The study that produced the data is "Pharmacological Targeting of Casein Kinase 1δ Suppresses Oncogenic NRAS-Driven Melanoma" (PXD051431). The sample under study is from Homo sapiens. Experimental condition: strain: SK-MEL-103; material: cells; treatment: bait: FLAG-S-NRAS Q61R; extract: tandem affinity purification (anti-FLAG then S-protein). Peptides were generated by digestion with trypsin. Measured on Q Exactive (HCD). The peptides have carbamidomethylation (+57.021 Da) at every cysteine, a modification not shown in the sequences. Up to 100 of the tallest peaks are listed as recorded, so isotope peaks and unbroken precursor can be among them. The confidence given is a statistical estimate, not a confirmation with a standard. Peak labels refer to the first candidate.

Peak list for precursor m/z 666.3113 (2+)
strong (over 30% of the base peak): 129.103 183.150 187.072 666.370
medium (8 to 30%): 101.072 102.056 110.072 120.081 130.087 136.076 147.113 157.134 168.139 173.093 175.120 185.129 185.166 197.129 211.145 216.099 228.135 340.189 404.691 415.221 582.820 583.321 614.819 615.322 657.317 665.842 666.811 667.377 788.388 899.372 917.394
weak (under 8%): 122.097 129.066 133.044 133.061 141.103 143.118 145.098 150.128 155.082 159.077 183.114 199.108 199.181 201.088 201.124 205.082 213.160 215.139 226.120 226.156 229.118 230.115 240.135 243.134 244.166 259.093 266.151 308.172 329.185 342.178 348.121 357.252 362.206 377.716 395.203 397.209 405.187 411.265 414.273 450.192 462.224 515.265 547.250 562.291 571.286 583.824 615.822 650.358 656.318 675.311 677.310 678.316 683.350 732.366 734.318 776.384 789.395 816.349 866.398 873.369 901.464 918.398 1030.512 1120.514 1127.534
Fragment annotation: 205.082 is y2 +EG; 415.221 is y4 +PI; 308.172 is b3 +VAH; 395.203 is b4 +S; 656.318 is b6 +FN; 816.349 is b7 +C; 917.394 is b8 +T; 1127.534 is b10 +PI; 187.072 is y2-18; 397.209 is y4-18; 450.192 is b8-18^2; 143.118 is a2; 340.189 is int(PIE); 102.056 is Imm-E; 110.072 is Imm-H; 120.081 is Imm-F; 133.044 is Imm-C(cam); 918.398 is b8 13C
Best candidate: VAHSFNCTPIEG (prob. 0.99)
Modified residues: only the fixed ones | Monoisotopic mass: 1330.5976 Da | Explained intensity: 20% | Cleavages seen: 6 of 11 | Specificity: one end was not made by the enzyme